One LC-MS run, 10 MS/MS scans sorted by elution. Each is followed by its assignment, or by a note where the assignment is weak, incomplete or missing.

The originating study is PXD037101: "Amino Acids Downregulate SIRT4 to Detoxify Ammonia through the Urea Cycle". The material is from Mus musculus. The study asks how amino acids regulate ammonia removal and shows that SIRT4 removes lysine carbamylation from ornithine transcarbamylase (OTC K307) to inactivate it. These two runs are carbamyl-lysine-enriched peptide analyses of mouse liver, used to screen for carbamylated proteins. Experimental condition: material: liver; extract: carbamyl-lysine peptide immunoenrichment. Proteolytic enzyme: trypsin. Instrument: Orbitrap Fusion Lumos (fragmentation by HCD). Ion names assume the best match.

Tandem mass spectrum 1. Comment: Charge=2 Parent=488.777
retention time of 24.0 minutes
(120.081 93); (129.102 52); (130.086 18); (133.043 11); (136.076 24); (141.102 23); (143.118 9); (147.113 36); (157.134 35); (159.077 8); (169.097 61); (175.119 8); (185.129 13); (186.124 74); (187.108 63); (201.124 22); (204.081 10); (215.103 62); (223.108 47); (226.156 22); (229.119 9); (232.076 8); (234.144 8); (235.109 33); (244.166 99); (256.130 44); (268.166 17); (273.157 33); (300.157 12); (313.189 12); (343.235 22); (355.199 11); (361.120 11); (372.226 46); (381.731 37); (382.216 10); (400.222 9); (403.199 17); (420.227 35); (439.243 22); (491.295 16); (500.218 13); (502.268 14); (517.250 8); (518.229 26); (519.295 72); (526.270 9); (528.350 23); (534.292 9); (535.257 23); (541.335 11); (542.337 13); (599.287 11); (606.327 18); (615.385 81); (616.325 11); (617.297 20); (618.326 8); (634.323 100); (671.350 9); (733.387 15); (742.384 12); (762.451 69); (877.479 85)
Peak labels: 147.113 y1 +K, 244.166 y2 +P, 343.235 y3 +V, 528.350 y4 +K(+57.02), 615.385 y5 +S, 762.451 y6 +F, 381.731 y6(2+), 877.479 y7 +D, 439.243 y7(2+), 215.103 b2 +VD, 634.323 b5 +FSK(+57.02), 733.387 b6 +V, 129.102 y1-18, 130.086 y1-17, 226.156 y2-18, 617.297 b5-17, 187.108 a2, 606.327 a5, 235.109 internal-FS, 273.157 internal-SK(+57.02), 372.226 internal-SK(+57.02)V, 420.227 internal-FSK(+57.02), 519.295 internal-FSK(+57.02)V, 120.081 imm. F
Peptide: VDFSK(+57.02)VPK
Assignment confidence: 90%
Elemental formula: C45H73N11O13; Monoisotopic mass: 975.5389 Da; Source protein: Acetyl-CoA acetyltransferase, mitochondrial (Acat1, Q8QZT1)

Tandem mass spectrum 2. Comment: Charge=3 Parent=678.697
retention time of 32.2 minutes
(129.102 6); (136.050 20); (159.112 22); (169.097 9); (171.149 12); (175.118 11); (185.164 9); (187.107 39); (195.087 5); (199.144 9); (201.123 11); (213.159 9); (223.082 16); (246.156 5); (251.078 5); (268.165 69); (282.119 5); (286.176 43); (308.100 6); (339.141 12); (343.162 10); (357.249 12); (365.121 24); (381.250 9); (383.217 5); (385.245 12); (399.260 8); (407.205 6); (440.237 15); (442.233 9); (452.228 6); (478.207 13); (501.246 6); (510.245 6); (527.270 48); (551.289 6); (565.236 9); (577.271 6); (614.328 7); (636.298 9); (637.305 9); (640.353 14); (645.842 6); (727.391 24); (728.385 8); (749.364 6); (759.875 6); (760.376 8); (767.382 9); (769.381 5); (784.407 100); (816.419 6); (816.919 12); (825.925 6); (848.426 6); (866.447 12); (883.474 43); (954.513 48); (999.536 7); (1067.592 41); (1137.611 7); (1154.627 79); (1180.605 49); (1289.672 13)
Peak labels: 175.118 y1 +R, 246.156 y2 +A, 383.217 y3 +H, 440.237 y4 +G, 527.270 y5 +S, 640.353 y6 +I, 784.407 y8 +GS, 883.474 y9 +V, 954.513 y10 +A, 1067.592 y11 +L, 1154.627 y12 +S, 187.107 b2 +VS, 286.176 b3 +V, 385.245 b4 +V, 510.245 y5-17, 767.382 y8-17, 866.447 y9-17, 1137.611 y12-17, 759.875 y16-18(2+), 816.419 y17-18(2+), 169.097 b2-18, 268.165 b3-18, 159.112 a2, 357.249 a4, 171.149 internal-VV-28, 185.164 internal-VL-28, 195.087 internal-GH, 199.144 internal-VV, 201.123 internal-SL, 213.159 internal-VL, 282.119 internal-SGH, 343.162 internal-LGGD, 399.260 internal-SVVL, 760.376 y16-18(2+)+i
Peptide: VSVVLGGDH(+15.99)SLAVGSISGHAR
Assignment confidence: 70%

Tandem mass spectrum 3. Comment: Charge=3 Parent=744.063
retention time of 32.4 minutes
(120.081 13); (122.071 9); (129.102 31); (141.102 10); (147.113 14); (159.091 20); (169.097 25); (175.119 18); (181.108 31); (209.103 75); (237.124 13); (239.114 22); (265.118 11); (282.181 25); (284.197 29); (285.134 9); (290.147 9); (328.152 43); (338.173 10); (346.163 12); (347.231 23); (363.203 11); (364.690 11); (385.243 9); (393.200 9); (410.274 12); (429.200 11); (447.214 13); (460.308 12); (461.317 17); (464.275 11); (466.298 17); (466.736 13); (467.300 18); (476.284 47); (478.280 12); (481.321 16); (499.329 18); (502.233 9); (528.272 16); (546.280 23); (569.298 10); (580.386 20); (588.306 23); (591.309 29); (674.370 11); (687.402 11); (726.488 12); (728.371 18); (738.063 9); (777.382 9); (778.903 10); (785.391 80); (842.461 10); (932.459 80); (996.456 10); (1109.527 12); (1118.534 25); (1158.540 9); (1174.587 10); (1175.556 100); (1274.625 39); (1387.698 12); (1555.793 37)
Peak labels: 175.119 y1 +R, 363.203 y3 +ST, 476.284 y4 +L, 591.309 y5 +D, 728.371 y6 +H, 364.690 y6(2+), 785.391 y7 +G, 393.200 y7(2+), 932.459 y8 +F, 466.736 y8(2+), 1118.534 y9 +W, 1175.556 y10 +G, 1274.625 y11 +V, 1387.698 y12 +L, 1555.793 y14 +PA, 209.103 b2 +HA, 346.163 b3 +H, 447.214 b4 +T, 546.280 b5 +V, 674.370 b6 +K, 842.461 b8 +PA, 478.280 b9(2+) +L, 1158.540 y10-17, 328.152 b3-18, 429.200 b4-18, 528.272 b5-18, 181.108 a2, 738.063 precursor-17(3+), 141.102 internal-PA-28, 169.097 internal-PA, 239.114 internal-HT, 282.181 internal-PAL, 284.197 internal-ALV, 410.274 internal-KPAL, 120.081 imm. F, 159.091 imm. W
Peptide: HAHTVKPALVGWFGHDLSTR with an M+1 precursor
Assignment confidence: 99%
Elemental formula: C102H153N31O26; Monoisotopic mass: 2228.1603 Da; Source protein: Kynureninase (Kynu, Q9CXF0)

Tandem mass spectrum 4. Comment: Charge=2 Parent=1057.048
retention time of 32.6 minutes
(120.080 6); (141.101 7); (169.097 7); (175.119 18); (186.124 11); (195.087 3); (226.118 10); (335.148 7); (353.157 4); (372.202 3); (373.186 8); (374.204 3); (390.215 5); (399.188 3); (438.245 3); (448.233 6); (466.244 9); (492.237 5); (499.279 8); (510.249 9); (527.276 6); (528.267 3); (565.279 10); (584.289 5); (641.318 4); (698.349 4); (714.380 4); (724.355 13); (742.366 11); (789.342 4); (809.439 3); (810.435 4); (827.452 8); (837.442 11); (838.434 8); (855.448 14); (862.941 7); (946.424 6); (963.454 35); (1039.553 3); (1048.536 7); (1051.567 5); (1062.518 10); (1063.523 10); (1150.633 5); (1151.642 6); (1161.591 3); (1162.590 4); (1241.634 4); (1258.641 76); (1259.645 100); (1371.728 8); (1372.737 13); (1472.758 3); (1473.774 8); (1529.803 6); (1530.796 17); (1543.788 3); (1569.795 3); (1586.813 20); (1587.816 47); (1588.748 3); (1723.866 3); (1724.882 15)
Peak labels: 175.119 y1 +R, 565.279 y4 +FQD, 963.454 y8, 1062.518 y9 +V, 1161.591 y10 +V, 1258.641 y11 +P, 1371.728 y12 +I, 1472.758 y13 +T, 1529.803 y14 +G, 1586.813 y15 +G, 1723.866 y16 +H, 390.215 b3 +FGK(+57.02), 527.276 b4 +H, 584.289 b5 +G, 641.318 b6 +G, 742.366 b7 +T, 855.448 b8 +I, 1051.567 b10 +PV, 1150.633 b11 +V, 946.424 y8-17, 1241.634 y11-17, 1569.795 y15-17, 372.202 b3-18, 373.186 b3-17, 510.249 b4-17, 724.355 b7-18, 837.442 b8-18, 838.434 b8-17, 1530.796 b15-18, 499.279 a4, 827.452 a8, 1048.536 precursor-17(2+), 195.087 internal-HG, 353.157 internal-HGGT, 399.188 internal-PTAE, 120.080 imm. F, 1063.523 y9+i, 1151.642 b11+i, 1162.590 y10+i, 1259.645 y11+i, 1372.737 y12+i
Peptide: FGK(+57.02)HGGTIPVVPTAEFQDR
Assignment confidence: 70%

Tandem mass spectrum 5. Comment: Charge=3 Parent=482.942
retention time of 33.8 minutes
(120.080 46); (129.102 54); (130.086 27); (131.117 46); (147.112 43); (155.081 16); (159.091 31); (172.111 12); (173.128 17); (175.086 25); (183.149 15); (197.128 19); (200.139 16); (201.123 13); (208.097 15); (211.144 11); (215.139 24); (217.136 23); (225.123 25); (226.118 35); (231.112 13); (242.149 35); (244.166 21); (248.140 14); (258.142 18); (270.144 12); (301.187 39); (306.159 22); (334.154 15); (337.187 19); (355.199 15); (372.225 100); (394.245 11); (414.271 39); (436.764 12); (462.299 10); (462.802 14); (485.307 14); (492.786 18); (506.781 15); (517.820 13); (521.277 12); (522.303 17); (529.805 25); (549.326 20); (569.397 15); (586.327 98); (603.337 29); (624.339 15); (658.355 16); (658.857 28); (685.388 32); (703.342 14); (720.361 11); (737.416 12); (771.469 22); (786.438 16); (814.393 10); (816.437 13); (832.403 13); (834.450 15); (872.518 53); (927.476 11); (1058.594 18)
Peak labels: 147.112 y1 +K, 372.225 y3 +PQ, 485.307 y4 +L, 771.469 y6 +K(+57.02)T, 872.518 y7 +T, 436.764 y7(2+), 1058.594 y8 +W, 529.805 y8(2+), 603.337 y9(2+) +F, 242.149 b2 +LQ, 129.102 y1-18, 130.086 y1-17, 258.142 y2-17, 355.199 y3-17, 658.355 y10-18(2+), 658.857 y10-17(2+), 225.123 b2-17, 120.080 imm. F, 159.091 imm. W
Peptide: LQFWTK(+57.02)TLPQK
Assignment confidence: 75%

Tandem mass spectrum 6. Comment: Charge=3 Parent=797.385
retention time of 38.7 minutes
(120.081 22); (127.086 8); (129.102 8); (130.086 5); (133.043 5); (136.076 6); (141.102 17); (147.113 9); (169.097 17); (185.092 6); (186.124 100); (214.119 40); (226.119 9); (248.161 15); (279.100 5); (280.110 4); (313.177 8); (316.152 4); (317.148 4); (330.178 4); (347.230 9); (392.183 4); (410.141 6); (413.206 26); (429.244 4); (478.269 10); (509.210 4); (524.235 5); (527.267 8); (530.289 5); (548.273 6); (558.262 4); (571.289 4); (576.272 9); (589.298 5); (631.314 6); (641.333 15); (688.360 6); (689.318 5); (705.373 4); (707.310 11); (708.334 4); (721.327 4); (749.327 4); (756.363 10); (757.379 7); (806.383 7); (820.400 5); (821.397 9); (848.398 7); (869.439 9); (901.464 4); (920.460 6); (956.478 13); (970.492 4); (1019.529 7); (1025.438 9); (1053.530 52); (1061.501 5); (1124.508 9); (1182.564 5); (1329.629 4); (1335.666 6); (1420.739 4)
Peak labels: 147.113 y1 +K, 248.161 y2 +T, 347.230 y3 +V, 478.269 y4 +M, 641.333 y5 +Y, 756.363 y6 +D, 869.439 y7 +L, 956.478 y8 +S, 1053.530 y9 +P, 527.267 y9(2+), 1182.564 y10 +E, 1329.629 y11 +F, 214.119 b2 +NV, 901.464 b9, 1061.501 b10 +C(+57.02), 129.102 y1-18, 130.086 y1-17, 186.124 a2, 185.092 internal-PS, 279.100 internal-DY, 316.152 internal-SLD, 330.178 internal-SGK(+57.02), 392.183 internal-LDY, 410.141 internal-DYM, 413.206 internal-PSLD, 429.244 internal-VSGK(+57.02), 509.210 internal-DYMV, 707.310 internal-PSLDYM, 120.081 imm. F, 133.043 imm. C(cam), 136.076 imm. Y
Peptide: NVVSGK(+57.02)TSAC(+57.02)FEPSLDYMVTK
Assignment confidence: 65%

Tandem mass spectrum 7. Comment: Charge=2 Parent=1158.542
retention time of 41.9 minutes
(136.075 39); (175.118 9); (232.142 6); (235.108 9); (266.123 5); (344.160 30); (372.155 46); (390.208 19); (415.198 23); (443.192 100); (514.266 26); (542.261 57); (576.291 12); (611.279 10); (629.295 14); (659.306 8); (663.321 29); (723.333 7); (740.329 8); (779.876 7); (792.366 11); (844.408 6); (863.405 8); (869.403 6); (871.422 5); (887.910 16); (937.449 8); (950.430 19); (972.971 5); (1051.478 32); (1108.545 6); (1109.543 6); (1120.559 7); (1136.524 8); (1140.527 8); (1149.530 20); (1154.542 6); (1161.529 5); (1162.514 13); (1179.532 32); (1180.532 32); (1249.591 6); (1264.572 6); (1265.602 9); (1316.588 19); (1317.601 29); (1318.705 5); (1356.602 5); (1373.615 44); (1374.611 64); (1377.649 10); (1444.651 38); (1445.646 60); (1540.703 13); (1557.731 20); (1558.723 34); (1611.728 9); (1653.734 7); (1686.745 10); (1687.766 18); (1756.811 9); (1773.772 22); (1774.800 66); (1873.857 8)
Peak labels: no assignments
Peptide: unidentified

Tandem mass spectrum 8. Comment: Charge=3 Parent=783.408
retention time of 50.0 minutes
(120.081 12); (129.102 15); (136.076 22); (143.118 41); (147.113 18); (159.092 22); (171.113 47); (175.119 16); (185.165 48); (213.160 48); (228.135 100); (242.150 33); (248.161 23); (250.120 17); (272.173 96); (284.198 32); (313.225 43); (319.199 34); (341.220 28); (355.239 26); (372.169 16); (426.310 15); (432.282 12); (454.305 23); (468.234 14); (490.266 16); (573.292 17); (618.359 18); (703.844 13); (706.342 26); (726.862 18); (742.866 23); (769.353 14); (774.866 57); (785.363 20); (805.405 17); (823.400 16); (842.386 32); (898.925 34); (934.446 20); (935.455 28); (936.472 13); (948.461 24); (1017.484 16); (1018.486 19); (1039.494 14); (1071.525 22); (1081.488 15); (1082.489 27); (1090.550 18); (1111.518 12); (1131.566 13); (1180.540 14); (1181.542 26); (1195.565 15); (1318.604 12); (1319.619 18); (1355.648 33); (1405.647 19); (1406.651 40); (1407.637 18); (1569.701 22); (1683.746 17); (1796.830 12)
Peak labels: 147.113 y1 +K, 248.161 y2 +T, 319.199 y3 +A, 432.282 y4 +L, 618.359 y5 +W, 1318.604 y10, 1405.647 y11 +S, 171.113 b2 +VA, 228.135 b3 +G, 341.220 b4 +L, 454.305 b5 +L, 129.102 y1-18, 1071.525 y8-18, 143.118 a2, 313.225 a4, 426.310 a5, 242.150 internal-AGL, 284.198 internal-GLL, 490.266 internal-VLNY, 136.076 imm. Y, 159.092 imm. W
Peptide: VAGLLVLNYSNDYNH(+57.02)WLATK
Assignment confidence: 65%
Other contenders: VAGLLVLNYSND(+57.02)YNHWLATK [5%]
The doubt is over which residue is modified.

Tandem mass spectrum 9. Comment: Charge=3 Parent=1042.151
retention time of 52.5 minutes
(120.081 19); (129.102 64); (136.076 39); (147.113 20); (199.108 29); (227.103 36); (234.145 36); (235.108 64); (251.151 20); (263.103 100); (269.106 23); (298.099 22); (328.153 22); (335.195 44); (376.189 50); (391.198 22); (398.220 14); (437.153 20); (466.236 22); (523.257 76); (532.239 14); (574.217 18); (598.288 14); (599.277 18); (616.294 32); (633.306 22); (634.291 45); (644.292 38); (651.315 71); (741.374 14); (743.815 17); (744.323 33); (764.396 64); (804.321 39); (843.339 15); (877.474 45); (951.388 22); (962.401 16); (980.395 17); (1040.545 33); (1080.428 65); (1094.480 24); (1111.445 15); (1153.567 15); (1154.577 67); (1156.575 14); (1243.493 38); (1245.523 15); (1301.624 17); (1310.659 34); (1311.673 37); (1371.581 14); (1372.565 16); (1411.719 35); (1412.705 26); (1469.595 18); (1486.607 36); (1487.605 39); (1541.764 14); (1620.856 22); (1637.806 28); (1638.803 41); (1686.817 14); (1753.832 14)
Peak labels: 147.113 y1 +K, 234.145 y2 +S, 335.195 y3 +T, 466.236 y4 +M, 523.257 y5 +G, 651.315 y6 +Q, 764.396 y7 +I, 877.474 y8 +L, 1040.545 y9 +Y, 1154.577 y10 +N, 1310.659 y12 +GV, 1411.719 y13 +T, 1637.806 y15 +PE, 263.103 b2 +DF, 376.189 b3 +I, 644.292 b5 +MH, 804.321 b6 +C(+57.02), 951.388 b7 +F, 1080.428 b8 +E, 1243.493 b9 +Y, 1371.581 b10 +K, 1486.607 b11 +D, 743.815 b11(2+), 129.102 y1-18, 633.306 y6-18, 634.291 y6-17, 1469.595 b11-17, 235.108 a2, 616.294 a5, 199.108 internal-PE-28, 227.103 internal-PE, 269.106 internal-MH, 298.099 internal-HC(+57.02), 328.153 internal-PET, 391.198 internal-NYL, 437.153 internal-C(+57.02)FE, 120.081 imm. F, 136.076 imm. Y, 744.323 b11(2+)+i, 1311.673 y12+i, 1487.605 b11+i, 1638.803 y15+i
Peptide: DFIMHC(+57.02)FEYKDPETGVNYLIQGMTSK with an M+1 precursor
Assignment confidence: 98%
Elemental formula: C139H207N33O43S3; Monoisotopic mass: 3122.4188 Da; Source protein: Peroxisomal coenzyme A diphosphatase NUDT7 (Nudt7, Q99P30)

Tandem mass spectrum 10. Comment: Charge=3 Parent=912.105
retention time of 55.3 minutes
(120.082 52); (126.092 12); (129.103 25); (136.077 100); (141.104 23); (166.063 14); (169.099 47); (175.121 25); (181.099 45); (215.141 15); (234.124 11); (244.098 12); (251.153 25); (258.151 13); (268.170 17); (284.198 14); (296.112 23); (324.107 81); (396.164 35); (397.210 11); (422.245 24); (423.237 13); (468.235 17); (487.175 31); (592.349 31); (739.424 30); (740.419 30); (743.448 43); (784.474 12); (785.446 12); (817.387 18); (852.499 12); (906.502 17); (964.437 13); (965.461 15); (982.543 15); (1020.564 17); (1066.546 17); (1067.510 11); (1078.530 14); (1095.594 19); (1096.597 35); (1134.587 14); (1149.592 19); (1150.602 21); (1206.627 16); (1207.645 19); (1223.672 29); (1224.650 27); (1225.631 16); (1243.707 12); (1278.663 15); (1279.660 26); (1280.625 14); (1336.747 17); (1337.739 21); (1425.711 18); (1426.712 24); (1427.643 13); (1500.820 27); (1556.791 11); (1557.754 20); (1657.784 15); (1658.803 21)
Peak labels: 175.121 y1 +R, 743.448 y6, 906.502 y7 +Y, 1020.564 y8 +N, 1149.592 y9 +E, 1278.663 y10 +E, 1425.711 y11 +F, 1657.784 y13 +TM, 169.099 b2 +PA, 268.170 b3 +V, 397.210 b4 +E, 817.387 b8, 964.437 b9 +F, 1280.625 b22(2+), 141.104 a2, 120.082 imm. F, 136.077 imm. Y, 1150.602 y9+i, 1426.712 y11+i
Peptide: PAVEAYGEFLTMFEENYPETLKR
Assignment confidence: 99%
Elemental formula: C125H184N28O39S; Monoisotopic mass: 2733.2996 Da; Source protein: SEC14-like protein 2 (Sec14l2, Q99J08)